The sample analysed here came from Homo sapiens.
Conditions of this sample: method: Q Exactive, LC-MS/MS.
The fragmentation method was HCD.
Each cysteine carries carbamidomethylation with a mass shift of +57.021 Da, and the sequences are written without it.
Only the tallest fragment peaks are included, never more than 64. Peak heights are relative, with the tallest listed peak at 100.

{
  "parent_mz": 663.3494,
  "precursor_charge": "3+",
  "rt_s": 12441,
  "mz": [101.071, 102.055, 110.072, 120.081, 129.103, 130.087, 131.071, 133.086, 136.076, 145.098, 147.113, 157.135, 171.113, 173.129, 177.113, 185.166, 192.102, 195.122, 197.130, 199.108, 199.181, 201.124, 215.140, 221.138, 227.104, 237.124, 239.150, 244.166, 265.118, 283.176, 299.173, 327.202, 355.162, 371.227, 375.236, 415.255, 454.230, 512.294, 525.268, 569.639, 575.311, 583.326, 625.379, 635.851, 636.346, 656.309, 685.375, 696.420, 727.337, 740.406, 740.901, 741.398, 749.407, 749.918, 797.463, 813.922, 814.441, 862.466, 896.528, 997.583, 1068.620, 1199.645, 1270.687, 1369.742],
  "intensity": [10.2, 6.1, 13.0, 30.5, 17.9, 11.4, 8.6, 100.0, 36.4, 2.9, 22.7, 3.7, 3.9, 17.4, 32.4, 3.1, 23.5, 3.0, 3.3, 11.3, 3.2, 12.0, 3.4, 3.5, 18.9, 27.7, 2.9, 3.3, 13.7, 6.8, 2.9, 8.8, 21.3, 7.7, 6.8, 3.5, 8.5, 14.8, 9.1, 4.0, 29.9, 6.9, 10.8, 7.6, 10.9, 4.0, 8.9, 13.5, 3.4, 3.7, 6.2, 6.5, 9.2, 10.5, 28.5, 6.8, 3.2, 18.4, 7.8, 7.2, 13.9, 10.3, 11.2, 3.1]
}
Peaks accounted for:
375.236  y3+ +RTV
512.294  y4+ +H
625.379  y5+ +L
696.420  y6+ +A
797.463  y7+ +T
896.528  y8+ +V
997.583  y9+ +T
1068.620  y10+ +A
1199.645  y11+ +M
1270.687  y12+ +A
635.851  y12++
1369.742  y13+ +V
685.375  y13++
749.407  y14++ +Q
813.922  y15++ +E
862.466  y16++ +P
575.311  y16+++
265.118  b2+ +YT
201.124  y2-H2O+
740.406  y14-H2O++
740.901  y14-NH3++
237.124  a2+
299.173  QVA internal
355.162  PEQ internal
454.230  PEQV internal
525.268  PEQVA internal
656.309  PEQVAM internal
101.071  immonium Q
102.055  immonium E
110.072  immonium H
136.076  immonium Y
741.398  y14-NH3++ iso1
Matches: {"YTPEQVAMATVTALHRTV": "firm"}
Mods: none
Chemical formula: C87H142N24O27S
Intensity explained: 50%
Cleavages seen: 14 of 17
Source protein: Fructose-bisphosphate aldolase B (ALDOB, P05062)
Position in protein: 244-261
Species: Homo sapiens
Precursor neutral mass: 1987.026 Da
Residues the ladder does not order: Y1-T2, R16-V18